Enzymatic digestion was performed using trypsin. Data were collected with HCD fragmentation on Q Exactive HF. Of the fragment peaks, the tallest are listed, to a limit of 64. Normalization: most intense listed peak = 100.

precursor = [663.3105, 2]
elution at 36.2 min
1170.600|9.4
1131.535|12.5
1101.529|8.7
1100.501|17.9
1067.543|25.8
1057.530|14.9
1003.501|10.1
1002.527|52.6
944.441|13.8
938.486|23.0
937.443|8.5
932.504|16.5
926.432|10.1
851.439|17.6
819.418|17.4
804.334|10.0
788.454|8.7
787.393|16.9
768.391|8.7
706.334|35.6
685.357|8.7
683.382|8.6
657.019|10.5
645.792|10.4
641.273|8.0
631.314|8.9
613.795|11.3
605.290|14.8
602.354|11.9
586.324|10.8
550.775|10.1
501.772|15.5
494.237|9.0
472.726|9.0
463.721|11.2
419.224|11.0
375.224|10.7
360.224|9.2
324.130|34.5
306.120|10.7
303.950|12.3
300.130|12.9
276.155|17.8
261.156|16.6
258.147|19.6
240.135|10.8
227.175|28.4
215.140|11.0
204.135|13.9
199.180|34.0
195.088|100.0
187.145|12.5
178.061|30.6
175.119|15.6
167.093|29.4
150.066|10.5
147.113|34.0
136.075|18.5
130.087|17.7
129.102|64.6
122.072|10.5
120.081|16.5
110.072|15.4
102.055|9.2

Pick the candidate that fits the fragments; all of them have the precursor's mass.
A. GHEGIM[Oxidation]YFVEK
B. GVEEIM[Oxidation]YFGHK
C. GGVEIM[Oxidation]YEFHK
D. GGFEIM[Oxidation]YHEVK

Option A: GHEGIM[Oxidation]YFVEK. The number of matched b and y ions is 10 for A, 1 for B, 1 for C and 2 for D.

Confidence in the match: 99%
Peak annotations:
y1	147.113
y2	276.155
y3	375.224
y5	685.357
y9	1131.535
b2	195.088
b3	324.130
b5	494.237
b6	641.273
b7	804.334
y1-H2O	129.102
y1-NH3	130.087
y2-H2O	258.147
y6-CH4SO	768.391
y9-CH4SO	1067.543
b3-H2O	306.120
a2	167.093
prec-CH4SO²⁺	631.314
immonium E	102.055
immonium H	110.072
immonium F	120.081
immonium Y	136.075
Looks chimeric with: ATLKDDRGQDVSVLEVGGK (3+, m/z 663.02): y2 204.135, y3 261.156, y4 360.224, y6 602.354, y8 788.454